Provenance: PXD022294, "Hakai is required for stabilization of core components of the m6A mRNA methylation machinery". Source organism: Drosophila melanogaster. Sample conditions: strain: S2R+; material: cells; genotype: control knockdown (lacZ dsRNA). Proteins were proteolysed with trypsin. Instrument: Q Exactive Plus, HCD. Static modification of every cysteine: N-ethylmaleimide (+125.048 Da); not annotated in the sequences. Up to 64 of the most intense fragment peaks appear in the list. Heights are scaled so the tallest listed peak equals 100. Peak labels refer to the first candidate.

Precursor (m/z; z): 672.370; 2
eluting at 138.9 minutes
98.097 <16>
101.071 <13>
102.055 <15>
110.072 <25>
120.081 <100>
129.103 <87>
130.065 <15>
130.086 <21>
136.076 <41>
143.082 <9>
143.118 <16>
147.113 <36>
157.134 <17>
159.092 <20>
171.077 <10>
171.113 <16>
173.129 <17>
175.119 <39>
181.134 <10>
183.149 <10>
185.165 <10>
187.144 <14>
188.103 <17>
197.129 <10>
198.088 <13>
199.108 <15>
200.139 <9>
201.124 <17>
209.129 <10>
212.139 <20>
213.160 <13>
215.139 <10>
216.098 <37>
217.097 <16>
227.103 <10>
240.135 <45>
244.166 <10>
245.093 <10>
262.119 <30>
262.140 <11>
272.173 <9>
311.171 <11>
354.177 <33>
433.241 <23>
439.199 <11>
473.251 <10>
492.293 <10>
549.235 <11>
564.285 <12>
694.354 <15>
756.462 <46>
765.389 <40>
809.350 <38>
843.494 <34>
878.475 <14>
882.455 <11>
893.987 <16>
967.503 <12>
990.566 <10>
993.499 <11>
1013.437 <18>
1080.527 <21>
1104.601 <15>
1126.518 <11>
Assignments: imm(F) 120.08 | y1-H2O 129.10 | y7 756.46 | b2 240.14 | y1 147.11 | y8 843.49 | b3 354.18 | y4 433.24 | y1-NH3 130.09 | a2 212.14 | y2-NH3 201.12 | a1 98.10 | y10 1104.60 | y9 990.57 | y2-H2O 200.14
Top candidate: (+26)-VNNFSPLITNAK (confidence 85%); or something else (confidence 15%)
Intensity explained: 39% | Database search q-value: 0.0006 | Taxon: Drosophila melanogaster